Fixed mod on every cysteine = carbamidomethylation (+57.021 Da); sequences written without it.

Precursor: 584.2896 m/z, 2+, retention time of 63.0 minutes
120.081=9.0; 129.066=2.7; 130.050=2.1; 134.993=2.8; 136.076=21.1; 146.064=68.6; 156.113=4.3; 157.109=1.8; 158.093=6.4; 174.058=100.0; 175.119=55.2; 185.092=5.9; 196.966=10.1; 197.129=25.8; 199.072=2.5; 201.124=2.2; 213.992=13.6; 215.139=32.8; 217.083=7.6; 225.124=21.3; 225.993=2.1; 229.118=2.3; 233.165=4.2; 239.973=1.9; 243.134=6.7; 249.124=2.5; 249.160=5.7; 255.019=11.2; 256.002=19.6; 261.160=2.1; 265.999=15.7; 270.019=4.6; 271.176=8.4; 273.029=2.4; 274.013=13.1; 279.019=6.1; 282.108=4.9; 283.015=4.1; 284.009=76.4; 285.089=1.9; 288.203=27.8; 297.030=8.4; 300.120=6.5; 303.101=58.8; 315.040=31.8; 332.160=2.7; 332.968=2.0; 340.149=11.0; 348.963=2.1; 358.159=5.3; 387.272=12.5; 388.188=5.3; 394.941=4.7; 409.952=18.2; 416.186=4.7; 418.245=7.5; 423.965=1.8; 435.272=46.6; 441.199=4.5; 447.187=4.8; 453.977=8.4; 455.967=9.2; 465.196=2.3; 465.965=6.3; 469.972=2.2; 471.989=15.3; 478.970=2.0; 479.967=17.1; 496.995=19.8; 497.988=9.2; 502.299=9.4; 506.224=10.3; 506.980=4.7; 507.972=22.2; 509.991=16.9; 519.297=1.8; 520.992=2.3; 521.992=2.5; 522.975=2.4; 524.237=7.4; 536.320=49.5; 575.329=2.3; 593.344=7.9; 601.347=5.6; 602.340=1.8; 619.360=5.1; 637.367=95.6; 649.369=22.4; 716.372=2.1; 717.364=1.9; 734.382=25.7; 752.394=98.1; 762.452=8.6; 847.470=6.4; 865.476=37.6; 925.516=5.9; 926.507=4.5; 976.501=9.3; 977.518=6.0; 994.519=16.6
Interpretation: (+42.01)-MELDTTFLR (99%)
Mods: acetylation on the N-terminus | Molecular formula: C51H82N12O17S | Monoisotopic mass: 1166.5642 Da | Precursor mass error: +0.4 ppm | Matched intensity: 58% | Source protein: Phosphatidylinositol 4-phosphate 5-kinase-like protein 1 (PIP5KL1, Q5T9C9) | Residues: 265-273 | Measured neutral mass: 1166.565 Da
Fragment assignments: 174.058 = b1; 752.394 = y6; 637.367 = y5; 146.064 = a1; 303.101 = b2; 175.119 = y1; 536.320 = y4; 435.272 = y3; 865.476 = y7; 215.139 = EL-CO internal; 288.203 = y2; 734.382 = y6-H2O; 225.124 = EL-H2O internal; 994.519 = y8; 340.149 = ELD-H2O internal; 120.081 = Imm-F; 271.176 = y2-NH3; 217.083 = DT internal; 418.245 = y3-NH3; 243.134 = EL internal; 158.093 = y1-NH3; 847.470 = y7-H2O; 358.159 = ELD internal; 388.188 = a3; 619.360 = y5-H2O; 416.186 = b3; 233.165 = FL-CO internal; 249.124 = TF internal; 199.072 = DT-H2O internal; 229.118 = LD internal; 465.196 = DTTF internal; 201.124 = LD-CO internal; 261.160 = FL internal; 285.089 = b2-H2O; 157.109 = y1-H2O; 519.297 = y4-NH3

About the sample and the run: The sample comes from Homo sapiens. Precursor fragmentation: HCD.